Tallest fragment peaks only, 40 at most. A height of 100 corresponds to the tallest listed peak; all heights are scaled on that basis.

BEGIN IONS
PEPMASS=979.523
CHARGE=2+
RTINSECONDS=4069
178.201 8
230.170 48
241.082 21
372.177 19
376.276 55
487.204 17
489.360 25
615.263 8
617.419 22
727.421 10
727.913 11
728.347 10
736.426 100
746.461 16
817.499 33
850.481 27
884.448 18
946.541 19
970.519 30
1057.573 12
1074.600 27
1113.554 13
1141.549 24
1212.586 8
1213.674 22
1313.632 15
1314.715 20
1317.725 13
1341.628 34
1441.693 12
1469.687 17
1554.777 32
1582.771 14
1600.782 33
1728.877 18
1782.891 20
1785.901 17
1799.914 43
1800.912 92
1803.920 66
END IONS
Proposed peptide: (ac)-SELDQLRQEAEQLK(tmt) - secure
Bonds covered: 12 of 13
Taxon: Mus musculus
Order not fixed by the main ion series: S1-E2
Identified fragments: tag ion at 230.170, b2-H2O at 241.082, b3 at 372.177, y1 at 376.276, b4 at 487.204, y2 at 489.360, b5 at 615.263, y3 at 617.419, y10-H2O²⁺ at 727.421, y10-NH3²⁺ at 727.913, b6 at 728.347, y10²⁺ at 736.426, y4 at 746.461, y5 at 817.499, y12²⁺ at 850.481, b7 at 884.448, y6 at 946.541, precursor-H2O²⁺ at 970.519, y7-NH3 at 1057.573, y7 at 1074.600, a9 at 1113.554, b9 at 1141.549, b10 at 1212.586, y8-NH3 at 1213.674, a11 at 1313.632, b11 at 1341.628, a12 at 1441.693, b12 at 1469.687, a13 at 1554.777, b13 at 1582.771

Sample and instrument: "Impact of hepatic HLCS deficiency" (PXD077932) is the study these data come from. Organism(s): Mus musculus. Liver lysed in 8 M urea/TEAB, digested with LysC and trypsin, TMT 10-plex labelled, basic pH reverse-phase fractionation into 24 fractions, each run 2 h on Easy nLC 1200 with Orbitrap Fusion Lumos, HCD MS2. Sample conditions: run type: fraction series; material: liver; genotype: Hlcs floxed; time: 24 h fasted; tmt mix: eGFP-injected control and iCre-injected Hlcs liver knockout; fraction: 21. Proteins were digested with trypsin. MS instrument: Orbitrap Fusion Lumos | fragmentation: HCD.